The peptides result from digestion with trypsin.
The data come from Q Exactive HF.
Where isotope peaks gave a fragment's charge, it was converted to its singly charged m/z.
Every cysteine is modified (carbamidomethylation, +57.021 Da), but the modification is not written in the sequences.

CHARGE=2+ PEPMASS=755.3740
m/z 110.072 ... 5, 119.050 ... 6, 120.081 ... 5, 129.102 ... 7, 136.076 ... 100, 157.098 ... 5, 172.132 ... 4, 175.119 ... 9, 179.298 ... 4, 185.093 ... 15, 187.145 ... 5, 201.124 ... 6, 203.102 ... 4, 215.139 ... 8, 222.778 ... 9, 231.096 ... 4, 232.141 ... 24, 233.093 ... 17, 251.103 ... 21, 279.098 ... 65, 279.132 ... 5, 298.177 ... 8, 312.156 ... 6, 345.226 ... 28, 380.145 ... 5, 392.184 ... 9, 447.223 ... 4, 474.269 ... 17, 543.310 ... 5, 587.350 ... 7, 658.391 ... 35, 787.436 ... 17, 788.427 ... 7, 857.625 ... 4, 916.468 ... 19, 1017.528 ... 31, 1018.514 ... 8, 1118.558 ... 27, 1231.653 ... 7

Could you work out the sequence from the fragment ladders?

The precursor at m/z 755.3740 with charge 2+ has a neutral mass of 1508.733 Da.

The y series goes from the C-terminus, and its starting value is water plus a proton (19.018):
y1 175.119: +156.101 = R
y2 232.141: +57.022 = G
y3 345.226: +113.085 = L/I
y4 474.269: +129.043 = E
y5 587.350: +113.081 = L/I
y6 658.391: +71.041 = A
y7 787.436: +129.045 = E
y8 916.468: +129.032 = E
y9 1017.528: +101.060 = T
y10 1118.558: +101.030 = T
y11 1231.653: +113.095 = L/I
How far from the last y ion to MH+? 278.09 = a gap, perhaps D + Y, or M + M(+15.99)

b ladder, starting at 1.007 for a proton, read from the N-terminus:
b2 279.098: +278.091 = a gap, perhaps D + Y, or F + M, or M + M(+15.99)
b3 392.184: +113.086 = L/I

Combined: <278.091>LTTEEALELGR. These steps give only the mass of each gap. Leu and Ile weigh the same, so both are written L.

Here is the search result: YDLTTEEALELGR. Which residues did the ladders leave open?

The gap of 278.091 is YD, calculated 278.090.
The whole peptide comes to 1508.736 Da, against 1508.733 measured.

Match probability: 99%
What each peak is:
m/z 175.119: y1
m/z 232.141: y2
m/z 345.226: y3
m/z 474.269: y4
m/z 587.350: y5
m/z 658.391: y6
m/z 787.436: y7
m/z 916.468: y8
m/z 1017.528: y9
m/z 1118.558: y10
m/z 1231.653: y11
m/z 279.098: b2
m/z 392.184: b3
m/z 251.103: a2
m/z 185.093: internal-TT-H2O
m/z 187.145: internal-LT-CO
m/z 203.102: internal-TT
m/z 215.139: internal-LT
m/z 231.096: internal-TE
m/z 136.076: imm Y